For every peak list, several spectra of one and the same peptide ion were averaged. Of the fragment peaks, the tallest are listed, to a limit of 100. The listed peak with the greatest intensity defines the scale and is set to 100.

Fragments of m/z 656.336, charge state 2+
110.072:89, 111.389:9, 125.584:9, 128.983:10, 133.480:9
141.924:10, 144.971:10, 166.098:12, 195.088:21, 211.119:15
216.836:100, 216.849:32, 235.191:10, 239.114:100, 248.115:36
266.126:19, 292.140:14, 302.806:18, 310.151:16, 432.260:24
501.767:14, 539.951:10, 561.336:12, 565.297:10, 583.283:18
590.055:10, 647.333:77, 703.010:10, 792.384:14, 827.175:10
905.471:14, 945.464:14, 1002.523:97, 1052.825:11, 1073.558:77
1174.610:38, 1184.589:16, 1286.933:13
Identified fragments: {"H immonium": 110.072, "a2": 211.119, "b2": 239.114, "b3-H2O": 292.140, "b3": 310.151, "y3": 432.260, "y9 2+": 501.767, "b11 2+": 583.283, "parent-H2O 2+": 647.333, "y7": 792.384, "y8": 905.471, "y9": 1002.523, "y10": 1073.558, "y11": 1174.610}
Suggested sequence: HTAPLSSADREK 0.99
Mods: none | Molecular formula: C54H90N18O20 | Matched intensity: 59% | Bonds covered: 7 of 11 | Source protein: 23S rRNA (uracil(1939)-C(5))-methyltransferase RlmD (rlmD, P55135) | Position in protein: 207-218 | Protein's organism: Escherichia coli

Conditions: The origin of the sample is Escherichia coli. The experiment used HCD for fragmentation.